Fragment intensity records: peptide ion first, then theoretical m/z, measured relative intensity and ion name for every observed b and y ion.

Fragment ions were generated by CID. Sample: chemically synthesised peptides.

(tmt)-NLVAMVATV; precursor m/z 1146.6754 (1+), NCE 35
344.213	4	b1
457.297	14	b2
556.366	32	b3
627.403	45	b4
758.443	72	b5
857.512	100	b6
928.549	86	b7
1029.596	56	b8

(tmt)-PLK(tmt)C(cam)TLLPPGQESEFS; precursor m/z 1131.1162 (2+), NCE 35
726.294	2	y6
739.962	3	b9++
797.565	2	b3
832.502	3	b11++
880.368	4	y8
897.023	6	b12++
940.539	2	b13++
957.596	1	b4
977.421	98	y9
1005.061	13	b14++
1058.643	3	b5
1078.595	13	b15++
1090.505	6	y10
1171.727	16	b6
1284.811	100	b7
1381.864	1	b8

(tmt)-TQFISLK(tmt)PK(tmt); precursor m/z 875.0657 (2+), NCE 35
331.218	7	b1
376.276	17	y1
459.276	16	b2
472.339	7	y4++
473.328	100	y2
515.855	6	y5++
572.397	5	y6++
606.345	36	b3
638.905	46	b7++
645.931	6	y7++
687.431	5	b8++
709.960	10	y8++
719.429	42	b4
806.461	24	b5
830.586	30	y3
919.545	19	b6
943.670	10	y4
1030.703	54	y5
1143.786	23	y6
1276.803	92	b7
1290.855	13	y7
1373.856	2	b8
1418.914	9	y8

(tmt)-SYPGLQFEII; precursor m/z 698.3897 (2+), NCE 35
245.186	11	y2
480.266	89	b2
521.297	33	y4
634.340	33	b4
649.356	22	y5
747.424	33	b5
875.482	89	b6
916.514	67	y8
1022.551	22	b7
1151.593	100	b8

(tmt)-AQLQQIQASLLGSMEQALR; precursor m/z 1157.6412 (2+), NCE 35
359.240	1	y3
429.266	38	b2
487.299	15	y4
542.350	38	b3
559.305	7	y10++
616.341	5	y5
670.409	47	b4
747.382	14	y6
798.467	100	b5
834.414	19	y7
886.970	4	y16++
891.435	100	y8
911.551	79	b6
1004.519	56	y9
1039.610	85	b7
1110.647	65	b8
1117.603	36	y10
1197.679	26	b9
1204.635	81	y11
1275.673	58	y12
1310.763	23	b10
1403.731	93	y13
1423.847	42	b11
1480.869	5	b12
1516.815	68	y14
1567.901	5	b13
1644.874	30	y15
1698.941	2	b14
1772.932	39	y16
1827.984	9	b15
1886.016	24	y17
1956.042	4	b16

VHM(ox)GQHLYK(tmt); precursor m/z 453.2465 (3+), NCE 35
221.099	1	b4++
237.135	22	b2
326.715	6	y3++
353.658	18	b6++
376.276	18	y1
384.170	3	b3
395.245	5	y4++
410.200	27	b7++
441.191	4	b4
459.274	1	y5++
487.785	15	y6++
491.732	5	b8++
539.339	49	y2
561.302	100	y7++
569.250	2	b5
629.832	9	y8++
652.423	12	y3
706.309	8	b6

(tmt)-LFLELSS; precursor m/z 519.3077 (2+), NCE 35
193.082	16	y2
306.166	6	y3
435.209	3	y4
490.323	12	b2
603.407	6	b3
732.449	47	b4
845.533	100	b5
932.565	6	b6

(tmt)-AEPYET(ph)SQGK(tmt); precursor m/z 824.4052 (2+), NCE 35
301.207	16	b1
376.276	9	y1
430.250	100	b2
433.297	16	y2
527.303	2	b3
561.356	13	y3
609.784	3	y8++
648.388	96	y4
674.305	2	y9++
690.366	16	b4
958.444	1	y6
1000.423	1	b6
1121.508	26	y7
1215.513	6	b8
1218.561	59	y8
1272.535	3	b9

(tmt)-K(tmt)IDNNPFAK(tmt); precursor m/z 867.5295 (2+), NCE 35
376.276	20	y1
447.313	14	y2
522.316	5	b5++
570.843	6	b6++
587.428	30	b1
594.381	3	y3
644.377	7	b7++
679.895	5	b8++
691.434	51	y4
700.512	11	b2
805.477	13	y5
815.539	100	b3
919.520	75	y6
929.582	13	b4
1034.547	16	y7
1043.625	39	b5
1140.678	2	b6
1147.631	24	y8
1287.746	13	b7
1358.783	20	b8

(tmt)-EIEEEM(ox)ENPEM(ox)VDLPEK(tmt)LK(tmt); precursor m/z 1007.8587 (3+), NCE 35
376.276	8	y1
423.812	8	y3++
536.860	38	y5++
593.402	100	y6++
601.339	15	b3
650.916	8	y7++
730.382	15	b4
859.425	23	b5
887.015	38	y11++
944.037	31	y12++
975.660	38	y4
1072.713	77	y5
1135.503	15	b7
1185.797	31	y6
1211.118	8	y16++
1249.546	46	b8
1300.824	23	y7
1323.650	8	b18++
1773.023	15	y11
1836.772	8	b13

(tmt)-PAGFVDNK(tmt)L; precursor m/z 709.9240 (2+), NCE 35
398.260	11	b2
455.282	8	b3
489.360	6	y2
546.816	3	y8++
602.350	14	b4
603.403	76	y3
644.377	100	b8++
718.430	8	y4
816.445	64	b6
817.498	39	y5
930.488	6	b7
964.567	7	y6
1021.588	16	y7
1092.625	4	y8

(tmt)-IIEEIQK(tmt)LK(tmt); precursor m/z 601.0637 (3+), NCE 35
188.642	2	y1++
343.254	36	b1
376.276	38	y1
423.812	21	y3++
456.338	19	b2
487.842	32	y4++
489.360	30	y2
544.384	96	y5++
585.381	30	b3
608.905	26	y6++
656.916	43	b7++
673.426	49	y7++
713.458	40	b8++
714.424	51	b4
729.968	100	y8++
827.508	15	b5
846.618	9	y3
955.566	9	b6
974.676	4	y4
1087.760	2	y5

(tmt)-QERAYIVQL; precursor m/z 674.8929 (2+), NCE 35
260.160	3	y2
357.708	2	b4++
358.229	4	b1
359.229	2	y3
439.240	11	b5++
487.271	10	b2
495.782	27	b6++
545.316	46	b7++
609.346	100	b8++
643.372	4	b3
714.410	2	b4
862.515	9	y7
877.473	8	b5
990.557	19	b6
991.557	13	y8
1089.625	34	b7
1217.684	1	b8

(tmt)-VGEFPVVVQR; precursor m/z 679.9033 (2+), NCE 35
303.178	5	y2
329.239	37	b1
349.221	3	y6++
386.260	19	b2
402.246	7	y3
422.756	2	y7++
487.277	17	y8++
501.314	10	y4
515.303	86	b3
600.383	14	y5
662.371	88	b4
697.436	49	y6
759.424	3	b5
844.504	75	y7
858.492	48	b6
957.561	60	b7
973.547	12	y8
1030.568	100	y9
1056.629	32	b8
1184.688	33	b9